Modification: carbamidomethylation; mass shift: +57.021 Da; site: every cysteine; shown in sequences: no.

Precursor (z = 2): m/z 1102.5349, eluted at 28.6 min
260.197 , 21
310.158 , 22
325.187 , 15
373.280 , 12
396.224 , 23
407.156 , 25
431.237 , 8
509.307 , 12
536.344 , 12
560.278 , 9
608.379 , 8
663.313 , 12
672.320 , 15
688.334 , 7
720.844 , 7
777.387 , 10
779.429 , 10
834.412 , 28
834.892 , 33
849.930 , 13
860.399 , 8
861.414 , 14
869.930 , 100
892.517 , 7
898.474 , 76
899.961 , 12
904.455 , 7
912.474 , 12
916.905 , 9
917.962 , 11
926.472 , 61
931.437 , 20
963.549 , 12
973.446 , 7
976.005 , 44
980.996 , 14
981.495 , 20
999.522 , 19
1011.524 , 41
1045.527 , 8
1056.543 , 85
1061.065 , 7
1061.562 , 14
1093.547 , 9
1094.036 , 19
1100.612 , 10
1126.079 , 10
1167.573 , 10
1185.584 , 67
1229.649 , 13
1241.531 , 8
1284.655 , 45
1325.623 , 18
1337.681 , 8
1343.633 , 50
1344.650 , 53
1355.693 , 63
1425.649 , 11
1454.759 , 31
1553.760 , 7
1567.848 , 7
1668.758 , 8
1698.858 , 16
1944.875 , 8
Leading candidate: DQYVK[+226.0776]DEHALNEYLLK [90%]
Mods: biotinylation on K5; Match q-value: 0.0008; From protein: DNA gyrase subunit B (gyrB, O33367); Protein positions: 554-569; Species: Myxococcus xanthus; Neutral mass: 2203.055 Da; Order taken from the database: D1-Q2, N11-E12, L15-K16
Ions assigned:
- b3, 407.156
- y2, 260.197
- y14^2 iso1, 981.495
- p-17^2, 1094.036
- y12, 1698.858
- y14^2, 980.996
- y12^2, 849.930
- y10, 1229.649
- y4, 536.344
- y8, 963.549
- y3, 373.280
- b10, 1425.649
- y6, 779.429
- y9, 1100.612
- b14, 1944.875
- b8, 1241.531
- b5, 860.399
- y7, 892.517

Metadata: The origin of the sample is Myxococcus xanthus. Cleaved with trypsin. Recorded with HCD fragmentation (instrument: Orbitrap Exploris 480).